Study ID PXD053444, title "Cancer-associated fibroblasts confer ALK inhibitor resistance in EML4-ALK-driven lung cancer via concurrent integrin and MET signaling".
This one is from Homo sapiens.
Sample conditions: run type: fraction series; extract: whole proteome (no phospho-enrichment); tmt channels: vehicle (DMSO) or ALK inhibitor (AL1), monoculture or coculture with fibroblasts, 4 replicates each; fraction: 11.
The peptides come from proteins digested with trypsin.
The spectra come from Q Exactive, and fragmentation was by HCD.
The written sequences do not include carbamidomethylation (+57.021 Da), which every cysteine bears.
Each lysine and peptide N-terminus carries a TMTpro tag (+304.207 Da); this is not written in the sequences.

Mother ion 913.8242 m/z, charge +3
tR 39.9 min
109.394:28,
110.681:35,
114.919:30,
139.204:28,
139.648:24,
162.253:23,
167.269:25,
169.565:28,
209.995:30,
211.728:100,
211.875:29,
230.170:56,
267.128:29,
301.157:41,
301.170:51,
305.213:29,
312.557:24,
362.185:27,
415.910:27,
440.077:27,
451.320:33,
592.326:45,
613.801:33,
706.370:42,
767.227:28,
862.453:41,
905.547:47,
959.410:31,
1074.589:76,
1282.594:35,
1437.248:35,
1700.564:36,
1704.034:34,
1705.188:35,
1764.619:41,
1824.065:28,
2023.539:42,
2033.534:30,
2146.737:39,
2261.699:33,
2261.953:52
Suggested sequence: GTENGVNGTLTSNVADSPRNK
Posterior probability: 0.90
Alternatives: n/a
Molecular formula: C101[13C]14H193N31[15N]4O41
Precursor mass error: +2.3 ppm
Matched intensity: 16%
Bonds covered: 5 of 20
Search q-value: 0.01
Protein: Translocating chain-associated membrane protein 1 (TRAM1, Q15629)
Precursor neutral mass: 2738.451 Da
Stretches of unproven order: G1-E3, G5-V6, N7-D16, S17-N20
Labelled peaks: 305.213 is cleaved tag; 451.320 is y1; 592.326 is b3; 706.370 is b4; 862.453 is b6; 905.547 is y5